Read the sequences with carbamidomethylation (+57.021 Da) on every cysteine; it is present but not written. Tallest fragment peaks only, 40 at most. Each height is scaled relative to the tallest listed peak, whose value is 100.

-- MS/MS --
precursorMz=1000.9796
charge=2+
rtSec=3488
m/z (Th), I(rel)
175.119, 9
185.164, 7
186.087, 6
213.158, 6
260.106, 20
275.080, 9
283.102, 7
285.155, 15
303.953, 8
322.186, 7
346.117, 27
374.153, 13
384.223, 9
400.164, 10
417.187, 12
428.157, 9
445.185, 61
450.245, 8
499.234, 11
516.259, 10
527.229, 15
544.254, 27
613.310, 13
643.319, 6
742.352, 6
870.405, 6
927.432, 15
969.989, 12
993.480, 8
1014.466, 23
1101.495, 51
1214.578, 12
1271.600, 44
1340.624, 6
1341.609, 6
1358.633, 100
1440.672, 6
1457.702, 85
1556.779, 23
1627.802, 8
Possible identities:
* VCNAVVSGLSSGQEYQFR - 99%
PTMs: only the fixed ones; Error: +1.2 ppm; Intensity explained: 89%; Bonds covered: 16 of 17; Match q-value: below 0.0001
Assignments:
175.12: y1
322.19: y2
450.25: y3
613.31: y4
742.35: y5
870.41: y6
927.43: y7
1014.47: y8
1101.50: y9
1214.58: y10
1271.60: y11
1358.63: y12
1457.70: y13
1556.78: y14
1627.80: y15
260.11: b2
374.15: b3
445.19: b4
544.25: b5
643.32: b6
1340.62: y12-H2O
1341.61: y12-NH3
1440.67: y13-NH3
428.16: b4-NH3
527.23: b5-NH3
516.26: a5
186.09: internal-NA
275.08: internal-CN
285.16: internal-NAV
346.12: internal-CNA
384.22: internal-NAVV

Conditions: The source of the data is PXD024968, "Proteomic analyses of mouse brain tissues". Derived from Mus musculus. The sample was digested using trypsin. Recorded with HCD fragmentation (instrument: Q Exactive HF).